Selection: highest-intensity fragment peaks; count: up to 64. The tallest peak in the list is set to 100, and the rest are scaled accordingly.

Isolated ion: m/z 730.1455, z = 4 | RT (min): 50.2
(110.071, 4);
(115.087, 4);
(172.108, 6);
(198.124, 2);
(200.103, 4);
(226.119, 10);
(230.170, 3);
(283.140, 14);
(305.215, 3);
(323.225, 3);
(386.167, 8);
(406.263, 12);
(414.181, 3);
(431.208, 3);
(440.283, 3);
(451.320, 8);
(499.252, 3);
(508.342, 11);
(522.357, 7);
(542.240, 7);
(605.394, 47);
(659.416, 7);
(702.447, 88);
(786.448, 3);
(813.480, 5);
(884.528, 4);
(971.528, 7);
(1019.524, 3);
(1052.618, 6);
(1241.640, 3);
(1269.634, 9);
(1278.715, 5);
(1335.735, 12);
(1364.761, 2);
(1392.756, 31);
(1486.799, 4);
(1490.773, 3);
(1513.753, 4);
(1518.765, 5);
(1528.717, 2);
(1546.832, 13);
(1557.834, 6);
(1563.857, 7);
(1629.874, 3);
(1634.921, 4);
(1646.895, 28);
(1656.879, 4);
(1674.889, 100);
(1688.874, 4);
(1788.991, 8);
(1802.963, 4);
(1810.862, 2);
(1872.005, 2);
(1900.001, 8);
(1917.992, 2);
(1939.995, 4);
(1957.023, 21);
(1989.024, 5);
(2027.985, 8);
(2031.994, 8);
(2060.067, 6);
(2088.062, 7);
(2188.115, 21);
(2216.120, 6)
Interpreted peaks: internal PQ-CO at 198.12, internal PQ at 226.12, internal PGQ at 283.14, tag ion at 305.22, b1 at 406.26, internal PQGM at 414.18, y1 at 451.32, y2 at 508.34, internal PQGMQ at 542.24, y3 at 605.39, y4 at 702.45, y5-NH3 at 813.48, b5 at 884.53, b7 at 1052.62, b9 at 1278.72, b10 at 1335.74, a11 at 1364.76, b11 at 1392.76, b13 at 1546.83, a14 at 1646.90, b14-H2O at 1656.88, b14 at 1674.89, a16 at 1872.01, b16 at 1900.00, b17-NH3 at 1940.00, b17 at 1957.02, a18 at 2060.07, b18 at 2088.06, a19 at 2188.12, b19 at 2216.12
Sequence: [TMTpro]-TPPQRPAPQ[Deamidated]GGPGQPQGMQPPGK[TMTpro]
Match probability: 0.98
Error: +0.1 ppm; Explained intensity: 76%; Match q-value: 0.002; Protein match: Synapsin-2 (Syn2, Q63537); Protein positions: 449-471; Organism: Rattus norvegicus; Observed mass: 2916.553 Da

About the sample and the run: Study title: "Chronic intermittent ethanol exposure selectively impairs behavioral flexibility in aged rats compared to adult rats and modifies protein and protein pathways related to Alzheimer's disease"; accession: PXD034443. Taxon: Rattus norvegicus. Recorded for this sample: material: hippocampus; time: young adult (8 weeks old at start); tmt mix: ethanol gavage and water gavage rats; fraction: 2. Proteolytic enzyme: trypsin. MS used: Q Exactive HF.